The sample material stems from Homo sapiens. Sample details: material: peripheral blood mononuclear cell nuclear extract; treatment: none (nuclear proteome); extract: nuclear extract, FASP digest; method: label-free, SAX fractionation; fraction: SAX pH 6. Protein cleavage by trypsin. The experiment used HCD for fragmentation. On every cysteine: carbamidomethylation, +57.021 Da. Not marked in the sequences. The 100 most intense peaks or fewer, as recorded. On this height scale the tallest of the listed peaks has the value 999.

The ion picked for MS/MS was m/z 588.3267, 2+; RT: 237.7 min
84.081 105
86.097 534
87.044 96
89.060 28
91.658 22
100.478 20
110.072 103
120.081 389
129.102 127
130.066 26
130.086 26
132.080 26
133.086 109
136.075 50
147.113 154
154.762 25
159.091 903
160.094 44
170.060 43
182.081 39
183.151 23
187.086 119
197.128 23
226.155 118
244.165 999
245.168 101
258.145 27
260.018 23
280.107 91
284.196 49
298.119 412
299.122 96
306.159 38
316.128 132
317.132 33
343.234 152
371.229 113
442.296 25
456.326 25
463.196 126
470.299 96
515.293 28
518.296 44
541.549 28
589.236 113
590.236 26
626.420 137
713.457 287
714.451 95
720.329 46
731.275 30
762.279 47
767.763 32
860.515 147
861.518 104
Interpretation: (+42.01)-SWFSGLLVPK - near certain, 99%
Mods: acetylation on the N-terminus
Molecular formula: C58H86N12O14
Precursor mass error: +0.2 ppm
Explained intensity: 79%
What each peak is: y2 244.165; imm(W) 159.091; imm(L/I) 86.097; b2-H2O 298.119; imm(F) 120.081; y7 713.457; y1 147.113; y3 343.234; y8 860.515; y6 626.420; b2 316.128; y1-H2O 129.102; b3 463.196; y2-H2O 226.155; internal SGLL 371.229; imm(K-NH3) 84.081; y8 iso1 861.518; y2 iso1 245.168; b2-H2O iso1 299.122; internal GLL 284.196; b6 720.329; imm(W) iso1 160.094; b2 iso1 317.132; y9-NH3 2+ 515.293; internal SGL 258.145; y1-NH3 130.086; internal VP 197.128